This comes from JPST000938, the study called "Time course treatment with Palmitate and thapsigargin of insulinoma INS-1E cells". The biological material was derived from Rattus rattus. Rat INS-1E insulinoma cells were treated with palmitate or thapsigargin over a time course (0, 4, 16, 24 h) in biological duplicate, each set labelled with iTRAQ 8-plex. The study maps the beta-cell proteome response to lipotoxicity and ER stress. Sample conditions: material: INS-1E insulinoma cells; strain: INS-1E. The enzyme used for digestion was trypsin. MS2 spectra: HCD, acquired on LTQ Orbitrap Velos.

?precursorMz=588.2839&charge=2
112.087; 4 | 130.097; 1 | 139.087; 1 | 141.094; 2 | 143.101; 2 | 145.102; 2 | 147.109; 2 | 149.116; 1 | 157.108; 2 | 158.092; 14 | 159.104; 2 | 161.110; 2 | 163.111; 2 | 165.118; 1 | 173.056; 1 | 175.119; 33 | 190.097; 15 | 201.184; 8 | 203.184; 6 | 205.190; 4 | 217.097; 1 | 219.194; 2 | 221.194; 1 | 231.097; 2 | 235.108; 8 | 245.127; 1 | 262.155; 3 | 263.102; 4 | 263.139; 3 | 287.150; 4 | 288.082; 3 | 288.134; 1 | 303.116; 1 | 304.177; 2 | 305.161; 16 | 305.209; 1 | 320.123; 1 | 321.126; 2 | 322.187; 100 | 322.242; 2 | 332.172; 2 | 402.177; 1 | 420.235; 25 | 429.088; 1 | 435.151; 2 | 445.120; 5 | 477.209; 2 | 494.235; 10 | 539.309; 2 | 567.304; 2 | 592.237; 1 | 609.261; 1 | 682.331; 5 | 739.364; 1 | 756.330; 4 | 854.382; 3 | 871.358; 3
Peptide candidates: {"(itraq8)-DFN(deam)GDFR": "very high, 99%"}
Modifications: an iTRAQ 8-plex tag on the N-terminus and deamidation on N3
Chemical formula: C45[13C]7H74N13[15N]O17
Calculated monoisotopic mass: 1174.5562 Da
Precursor error: -2.5 ppm
Measured neutral mass: 1174.553 Da
Order taken from the database: G4-D5
Peak annotations:
112.087; 4 = imm(R-NH3) | 130.097; 1 = n/a | 139.087; 1 = n/a | 141.094; 2 = n/a | 143.101; 2 = n/a | 145.102; 2 = n/a | 147.109; 2 = n/a | 149.116; 1 = n/a | 157.108; 2 = y1-H2O | 158.092; 14 = y1-NH3 | 159.104; 2 = n/a | 161.110; 2 = n/a | 163.111; 2 = n/a | 165.118; 1 = n/a | 173.056; 1 = int(N(deam)G) | 175.119; 33 = y1 | 190.097; 15 = n/a | 201.184; 8 = n/a | 203.184; 6 = n/a | 205.190; 4 = n/a | 217.097; 1 = n/a | 219.194; 2 = n/a | 221.194; 1 = n/a | 231.097; 2 = n/a | 235.108; 8 = int(FN(deam)-CO) | 245.127; 1 = n/a | 262.155; 3 = n/a | 263.102; 4 = int(FN(deam)) | 263.139; 3 = n/a | 287.150; 4 = n/a | 288.082; 3 = int(N(deam)GD) | 288.134; 1 = n/a | 303.116; 1 = n/a | 304.177; 2 = y2-H2O | 305.161; 16 = y2-NH3 | 305.209; 1 = whole tag | 320.123; 1 = int(FN(deam)G) | 321.126; 2 = n/a | 322.187; 100 = y2 | 322.242; 2 = n/a | 332.172; 2 = n/a | 402.177; 1 = n/a | 420.235; 25 = b1 | 429.088; 1 = n/a | 435.151; 2 = int(FN(deam)GD) | 445.120; 5 = n/a | 477.209; 2 = y4-NH3 | 494.235; 10 = y4 | 539.309; 2 = a2 | 567.304; 2 = b2 | 592.237; 1 = y5-NH3 | 609.261; 1 = y5 | 682.331; 5 = b3 | 739.364; 1 = n/a | 756.330; 4 = y6 | 854.382; 3 = b5 | 871.358; 3 = n/a